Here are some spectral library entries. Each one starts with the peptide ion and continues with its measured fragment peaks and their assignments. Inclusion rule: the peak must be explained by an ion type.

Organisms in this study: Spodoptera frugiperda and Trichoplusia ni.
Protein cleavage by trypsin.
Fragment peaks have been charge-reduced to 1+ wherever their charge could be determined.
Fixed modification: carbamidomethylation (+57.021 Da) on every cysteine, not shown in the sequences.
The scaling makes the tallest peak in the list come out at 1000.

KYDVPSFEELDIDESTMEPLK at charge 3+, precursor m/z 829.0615
120.08  376 immonium F
129.10  385 y1-H2O
130.09  173 y1-NH3
136.08  142 immonium Y
147.11  452 y1
157.10  61 internal PS-CO
167.08  71 internal PS-H2O
183.15  224 internal PL-CO
185.09  64 internal PS
197.13  47 internal VP
201.12  231 internal LD-CO
211.14  153 internal PL
217.08  46 internal ES
229.12  202 internal LD
233.09  48 internal TM
241.08  26 internal EE-H2O
245.08  124 internal DE
251.10  62 internal YD-CO
259.09  89 internal EE
260.20  115 y2
277.12  98 internal FE
279.10  138 internal YD
314.15  66 internal PSF-H2O
332.11  52 internal DES
332.16  64 internal PSF
339.24  66 y3-H2O
357.25  1000 y3
406.16  24 internal FEE
407.19  85 b3
461.20  200 internal PSFE
468.28  236 y4-H2O
478.27  215 a4
486.29  144 y4
506.26  400 b4
590.25  229 internal PSFEE
617.34  132 y5
672.33  61 b6-H2O
690.35  78 b6
703.33  99 internal PSFEEL
718.38  168 y6
787.40  26 y7-H2O
805.41  300 y7
809.42  22 a7
837.41  171 b7
875.40  22 b15-H2O^2+
917.43  36 y8-NH3
934.45  225 y8
966.45  146 b8
1031.48  25 y9-H2O
1032.46  22 y9-NH3
1049.48  607 y9
1095.50  340 b9
1162.57  197 y10
1208.59  53 b10
1277.59  190 y11
1323.61  191 b11
Est. probability: 0.99

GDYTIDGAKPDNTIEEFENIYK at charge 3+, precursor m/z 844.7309
120.08  390 immonium F
129.10  754 y1-H2O
130.09  79 y1-NH3
136.08  1000 immonium Y
147.08  28 y2-NH3^2+
147.11  172 y1
173.06  64 b2
244.09  157 internal DGA
286.14  77 internal IDG
310.18  264 y2
327.13  60 internal PDN
331.12  73 internal DNT
336.12  121 b3
391.16  113 internal FEN
419.16  286 b4-H2O
423.26  50 y3
428.18  40 internal PDNT
437.17  161 b4
504.24  66 internal FENI
532.24  52 b5-H2O
537.30  95 y4
666.35  53 y5
813.41  106 y6
942.46  96 y7
1053.49  46 y8-H2O
1071.50  233 y8
1611.76  139 y13
Est. probability: 0.99

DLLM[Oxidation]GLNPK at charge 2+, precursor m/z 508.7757
129.10  312 y1-H2O
130.09  194 y1-NH3
147.11  371 y1
201.12  1000 a2
226.15  85 y2-H2O
229.12  355 b2
244.17  393 y2
318.15  72 internal LM[Oxidation]G
338.17  23 y6^2+
341.18  80 y3-NH3
342.20  56 b3
358.21  132 y3
432.19  154 internal M[Oxidation]GLN
471.29  22 y4
528.31  303 y5
611.35  327 y6-CH4SO
658.32  13 y6-NH3
675.35  238 y6
724.44  291 y7-CH4SO
788.43  133 y7
Est. probability: 0.99

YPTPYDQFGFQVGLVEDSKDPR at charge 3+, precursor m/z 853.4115
120.08  172 immonium F
136.08  45 immonium Y
171.11  19 internal GL
175.12  105 y1
177.10  17 internal FG-CO
185.16  13 internal LV-CO
199.11  25 internal PT
201.12  10 internal VE-CO
205.10  14 internal FG
213.16  12 internal LV
216.13  10 internal SK
229.12  13 internal VE
233.13  52 a2
254.16  22 y2-H2O
255.14  35 y2-NH3
261.12  63 b2
270.18  10 internal VGL
272.17  1000 y2
276.13  23 internal QF
331.16  21 internal DSK
342.20  21 internal LVE
362.17  36 b3
376.15  33 internal PYD
446.19  17 internal DSKD
504.21  21 internal PYDQ
602.32  29 y5
651.28  14 internal PYDQF
717.35  16 y6
737.31  18 b6
846.39  25 y7
865.37  26 b7
945.46  35 y8
984.44  12 a8
1012.44  16 b8
1058.55  12 y9
1069.46  75 b9
1115.57  57 y10
1214.64  13 y11
1216.53  28 b10
1344.59  24 b11
1500.67  10 b13
Est. probability: 0.98